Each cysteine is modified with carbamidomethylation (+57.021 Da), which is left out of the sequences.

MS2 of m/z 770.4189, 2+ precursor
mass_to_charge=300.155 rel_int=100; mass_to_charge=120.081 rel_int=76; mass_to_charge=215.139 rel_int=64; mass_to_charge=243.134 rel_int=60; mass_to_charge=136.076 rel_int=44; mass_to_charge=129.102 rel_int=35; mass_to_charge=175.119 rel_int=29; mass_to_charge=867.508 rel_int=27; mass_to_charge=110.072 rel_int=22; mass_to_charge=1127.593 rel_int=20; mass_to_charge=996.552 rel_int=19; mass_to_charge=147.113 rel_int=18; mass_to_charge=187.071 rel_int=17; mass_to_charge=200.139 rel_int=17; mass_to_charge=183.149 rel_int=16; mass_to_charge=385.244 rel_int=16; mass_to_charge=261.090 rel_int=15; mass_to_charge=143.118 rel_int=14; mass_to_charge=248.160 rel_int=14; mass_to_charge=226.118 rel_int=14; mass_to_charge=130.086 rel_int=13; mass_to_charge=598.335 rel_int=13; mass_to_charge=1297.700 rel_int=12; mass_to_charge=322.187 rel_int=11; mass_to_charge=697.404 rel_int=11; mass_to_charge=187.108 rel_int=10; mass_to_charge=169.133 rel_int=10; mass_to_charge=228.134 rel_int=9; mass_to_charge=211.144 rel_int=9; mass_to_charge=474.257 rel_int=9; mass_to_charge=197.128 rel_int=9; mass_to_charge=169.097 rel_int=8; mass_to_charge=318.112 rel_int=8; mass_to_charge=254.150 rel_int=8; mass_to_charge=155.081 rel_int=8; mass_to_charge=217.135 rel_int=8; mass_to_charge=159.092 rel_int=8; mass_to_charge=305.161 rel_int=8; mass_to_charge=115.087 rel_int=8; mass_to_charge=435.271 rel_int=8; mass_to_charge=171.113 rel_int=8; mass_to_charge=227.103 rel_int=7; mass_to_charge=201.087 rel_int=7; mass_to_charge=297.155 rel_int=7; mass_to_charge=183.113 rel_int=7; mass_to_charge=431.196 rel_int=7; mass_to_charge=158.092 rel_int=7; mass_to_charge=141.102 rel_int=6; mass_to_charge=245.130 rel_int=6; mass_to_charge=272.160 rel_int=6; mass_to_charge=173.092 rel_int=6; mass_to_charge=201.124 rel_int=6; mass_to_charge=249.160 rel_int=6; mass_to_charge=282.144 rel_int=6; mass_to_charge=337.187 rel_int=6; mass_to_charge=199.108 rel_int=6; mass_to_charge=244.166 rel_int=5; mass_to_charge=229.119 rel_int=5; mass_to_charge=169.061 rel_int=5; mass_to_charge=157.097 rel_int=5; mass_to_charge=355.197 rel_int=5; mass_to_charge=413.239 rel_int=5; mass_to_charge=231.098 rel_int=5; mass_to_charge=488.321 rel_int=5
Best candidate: IEGLMEGLVYIFR
Probability correct: 0.99
Calculated mass: 1538.8167 Da | Cleavages seen: 10 of 12 | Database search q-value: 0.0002
Ion assignments:
- Imm-F, 120.081
- Imm-Y, 136.076
- internal GL-CO, 143.118
- y(1)-NH3, 158.092
- internal EG-H2O, 169.061
- internal GL, 171.113
- y(1), 175.119
- internal EG, 187.071
- a(2), 215.139
- internal LM-CO, 217.135
- b(2), 243.134
- internal LM, 245.130
- internal ME, 261.090
- a(3), 272.160
- b(3)-H2O, 282.144
- b(3), 300.155
- y(2)-NH3, 305.161
- internal MEG, 318.112
- y(2), 322.187
- a(4), 385.244
- b(4), 413.239
- internal EGLM, 431.196
- y(3), 435.271
- y(4), 598.335
- y(5), 697.404
- y(7), 867.508
- y(8), 996.552
- y(9), 1127.593
- y(11), 1297.700

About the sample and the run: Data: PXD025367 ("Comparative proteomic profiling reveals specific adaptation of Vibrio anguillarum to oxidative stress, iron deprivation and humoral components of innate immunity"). Sample conditions: organism: Vibrio anguillarum. Proteins were subjected to digestion with trypsin. Instrument: Q Exactive (fragmentation by HCD).